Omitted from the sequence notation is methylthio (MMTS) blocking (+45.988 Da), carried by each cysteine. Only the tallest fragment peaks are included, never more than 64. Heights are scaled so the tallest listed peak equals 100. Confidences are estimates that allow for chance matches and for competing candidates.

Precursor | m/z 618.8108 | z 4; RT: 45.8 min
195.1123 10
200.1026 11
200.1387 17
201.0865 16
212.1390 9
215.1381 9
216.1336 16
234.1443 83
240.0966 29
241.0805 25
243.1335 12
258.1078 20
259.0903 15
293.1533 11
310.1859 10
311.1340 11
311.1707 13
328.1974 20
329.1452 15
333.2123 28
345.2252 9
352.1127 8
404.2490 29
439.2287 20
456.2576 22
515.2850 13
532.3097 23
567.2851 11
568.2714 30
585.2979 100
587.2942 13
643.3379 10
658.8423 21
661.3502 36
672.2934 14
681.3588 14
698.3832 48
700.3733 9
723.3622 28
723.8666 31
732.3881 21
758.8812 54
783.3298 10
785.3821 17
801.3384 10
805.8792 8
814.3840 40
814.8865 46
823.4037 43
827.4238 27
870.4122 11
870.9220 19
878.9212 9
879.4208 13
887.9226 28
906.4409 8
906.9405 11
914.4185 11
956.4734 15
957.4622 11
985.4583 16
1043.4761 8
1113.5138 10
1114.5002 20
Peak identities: internal AQ at 200.1026 | b2 at 200.1387 | internal EA at 201.0865 | internal EL-CO at 215.1381 | y2-H2O at 216.1336 | y2 at 234.1443 | internal QE-H2O at 240.0966 | internal EE-H2O at 241.0805 | internal EL at 243.1335 | internal QE at 258.1078 | internal EE at 259.0903 | b5++ at 293.1533 | b3-H2O at 310.1859 | internal AEQ-H2O at 311.1340 | b3-NH3 at 311.1707 | b3 at 328.1974 | internal AEQ at 329.1452 | y3 at 333.2123 | y4 at 404.2490 | b4-NH3 at 439.2287 | b4 at 456.2576 | y5-NH3 at 515.2850 | y5 at 532.3097 | b5-H2O at 567.2851 | b5-NH3 at 568.2714 | b5 at 585.2979 | y6-H2O at 643.3379 | y12++ at 658.8423 | y6 at 661.3502 | b6-NH3 at 681.3588 | b6 at 698.3832 | y13++ at 723.3622 | y13++ 13C at 723.8666 | y7 at 732.3881 | y14++ at 758.8812 | b14++ at 814.3840 | y15-NH3++ at 814.8865 | y15++ at 823.4037 | b7 at 827.4238 | b15++ at 870.9220 | y16-H2O++ at 878.9212 | y16-H2O++ 13C at 879.4208 | y16++ at 887.9226 | b16++ at 906.4409 | b16++ 13C at 906.9405 | b8 at 956.4734
First choice: KAQQELEEAEERADLAEQAVSK [99%]
Elemental formula: C102H170N30O41 | Monoisotopic mass: 2471.2140 Da | Backbone bonds with an ion: 16 of 21 | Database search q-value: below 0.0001 | From protein: Myosin heavy chain, muscle-like (LOC103512418, A0A3Q0IZQ4) | Measured neutral mass: 2471.214 Da | Stretches of unproven order: K1-A2, E11-D14, S21-K22

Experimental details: Species sampled: Diaphorina citri. Whole psyllids cryoground, TCA/acetone precipitation, urea/TEAB resuspension, DTT reduction, MMTS alkylation, trypsin digestion, MCX SPE cleanup; LC-MS/MS on a Q Exactive. Digestion was done with trypsin. MS instrument: Q Exactive.